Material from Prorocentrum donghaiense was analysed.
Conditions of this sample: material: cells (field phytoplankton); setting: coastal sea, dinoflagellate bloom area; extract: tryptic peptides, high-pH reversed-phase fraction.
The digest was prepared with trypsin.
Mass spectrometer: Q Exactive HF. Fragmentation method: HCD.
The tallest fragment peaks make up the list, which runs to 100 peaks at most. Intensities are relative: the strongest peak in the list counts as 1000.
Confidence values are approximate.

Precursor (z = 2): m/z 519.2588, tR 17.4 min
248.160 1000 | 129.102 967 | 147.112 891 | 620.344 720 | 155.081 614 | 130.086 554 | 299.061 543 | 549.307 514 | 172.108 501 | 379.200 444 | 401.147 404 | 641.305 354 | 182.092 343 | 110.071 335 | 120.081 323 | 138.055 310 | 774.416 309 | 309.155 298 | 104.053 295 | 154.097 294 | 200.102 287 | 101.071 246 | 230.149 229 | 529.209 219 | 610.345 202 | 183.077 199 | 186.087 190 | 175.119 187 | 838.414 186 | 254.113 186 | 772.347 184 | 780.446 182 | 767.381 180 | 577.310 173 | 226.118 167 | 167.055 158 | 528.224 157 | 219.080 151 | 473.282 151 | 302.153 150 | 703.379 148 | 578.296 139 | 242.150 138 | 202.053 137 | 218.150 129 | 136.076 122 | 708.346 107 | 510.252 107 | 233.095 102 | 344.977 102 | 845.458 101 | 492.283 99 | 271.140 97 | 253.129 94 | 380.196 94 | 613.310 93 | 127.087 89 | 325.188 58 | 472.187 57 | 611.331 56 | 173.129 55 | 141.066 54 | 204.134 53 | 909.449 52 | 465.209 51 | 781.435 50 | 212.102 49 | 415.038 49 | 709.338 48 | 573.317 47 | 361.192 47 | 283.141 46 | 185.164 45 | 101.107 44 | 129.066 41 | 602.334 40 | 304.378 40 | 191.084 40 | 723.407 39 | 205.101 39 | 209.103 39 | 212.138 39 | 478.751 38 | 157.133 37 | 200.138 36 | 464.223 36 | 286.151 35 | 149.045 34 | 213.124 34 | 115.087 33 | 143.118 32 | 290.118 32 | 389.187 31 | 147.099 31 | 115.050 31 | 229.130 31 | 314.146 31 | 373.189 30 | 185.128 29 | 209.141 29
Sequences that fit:
1. QAAM(ox)AGLMTK, 0.99
Modified residues: oxidation on M4; Molecular formula: C42H76N12O14S2; Bonds covered: 9 of 9; Observed mass: 1036.503 Da
Ion assignments:
- a1, 101.071
- imm. K, 101.107
- imm. M, 104.053
- int AG, 129.066
- y1-H2O, 129.102
- y1-NH3, 130.086
- y1, 147.112
- a2, 172.108
- b2-H2O, 182.092
- b2-NH3, 183.077
- int AM(ox)-CO, 191.084
- b2, 200.102
- int MT-CO, 205.101
- int AM(ox), 219.080
- y2-H2O, 230.149
- int MT, 233.095
- int AGL, 242.150
- y2, 248.160
- b3-H2O, 253.129
- b3-NH3, 254.113
- b3, 271.140
- int AAM(ox), 290.118
- int GLM, 302.153
- y3-H2O, 361.192
- int AGLM, 373.189
- y3, 379.200
- int M(ox)AGL, 389.187
- b4-NH3, 401.147
- b5-NH3, 472.187
- y4, 492.283
- precursor-H2O++, 510.252
- b6-H2O, 528.224
- b6-NH3, 529.209
- y5, 549.307
- y6-H2O, 602.334
- y6, 620.344
- b7-H2O, 641.305
- y7-CH4SO, 703.379
- y7, 767.381
- b8-H2O, 772.347
- y8-CH4SO, 774.416
- y8, 838.414
- y9-CH4SO, 845.458
- y9, 909.449